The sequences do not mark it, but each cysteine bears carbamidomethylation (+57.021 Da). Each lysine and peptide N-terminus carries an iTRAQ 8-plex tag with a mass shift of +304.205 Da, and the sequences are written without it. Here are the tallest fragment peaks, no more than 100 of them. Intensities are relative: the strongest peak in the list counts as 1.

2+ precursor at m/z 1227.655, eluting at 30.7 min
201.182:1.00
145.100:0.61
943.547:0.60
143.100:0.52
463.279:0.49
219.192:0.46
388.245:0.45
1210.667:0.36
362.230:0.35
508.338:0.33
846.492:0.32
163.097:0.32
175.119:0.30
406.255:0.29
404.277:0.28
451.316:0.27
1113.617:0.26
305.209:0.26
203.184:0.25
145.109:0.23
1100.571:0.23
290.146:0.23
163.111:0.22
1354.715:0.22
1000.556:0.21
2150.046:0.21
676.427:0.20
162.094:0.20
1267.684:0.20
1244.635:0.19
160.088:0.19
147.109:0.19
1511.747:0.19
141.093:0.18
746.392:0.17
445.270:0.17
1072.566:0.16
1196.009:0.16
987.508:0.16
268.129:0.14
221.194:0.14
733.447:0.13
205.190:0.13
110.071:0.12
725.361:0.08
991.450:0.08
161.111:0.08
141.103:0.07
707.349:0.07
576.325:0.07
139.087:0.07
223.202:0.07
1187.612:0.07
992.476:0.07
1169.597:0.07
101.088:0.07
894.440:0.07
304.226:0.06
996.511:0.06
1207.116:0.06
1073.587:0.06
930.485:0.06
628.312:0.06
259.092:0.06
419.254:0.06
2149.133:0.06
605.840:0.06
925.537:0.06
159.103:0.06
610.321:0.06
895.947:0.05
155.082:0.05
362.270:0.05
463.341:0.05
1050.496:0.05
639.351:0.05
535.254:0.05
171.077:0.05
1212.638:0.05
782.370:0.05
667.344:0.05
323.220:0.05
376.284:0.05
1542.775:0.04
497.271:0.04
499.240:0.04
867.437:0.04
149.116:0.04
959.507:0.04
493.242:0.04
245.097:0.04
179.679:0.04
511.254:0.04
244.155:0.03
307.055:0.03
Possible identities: {"TGP(ox)P(ox)GPSGISGPP(ox)GPP(ox)GPAGK": "more likely than not"}
Fragment ions: 451.32 (y1); 508.34 (y2); 676.43 (y4); 733.45 (y5); 846.49 (y6); 943.55 (y7); 1000.56 (y8); 1113.62 (y9); 1210.67 (y10); 605.84 (y10^2+); 1267.68 (y11); 1354.72 (y12); 996.51 (y19^2+); 406.26 (b1); 463.28 (b2); 576.33 (b3); 746.39 (b5); 930.49 (b7); 987.51 (b8); 1100.57 (b9); 1187.61 (b10); 1244.64 (b11); 1511.75 (b14); 445.27 (b2-H2O); 1169.60 (b10-H2O); 959.51 (a8); 268.13 (internal P(ox)GP); 305.21 (cleaved tag)

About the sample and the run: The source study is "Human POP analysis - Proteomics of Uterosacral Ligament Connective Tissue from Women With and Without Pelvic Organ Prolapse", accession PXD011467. The sample material stems from Homo sapiens. Conditions of this sample: material: uterosacral ligament connective tissue. Proteolysis: trypsin. MS used: Q Exactive.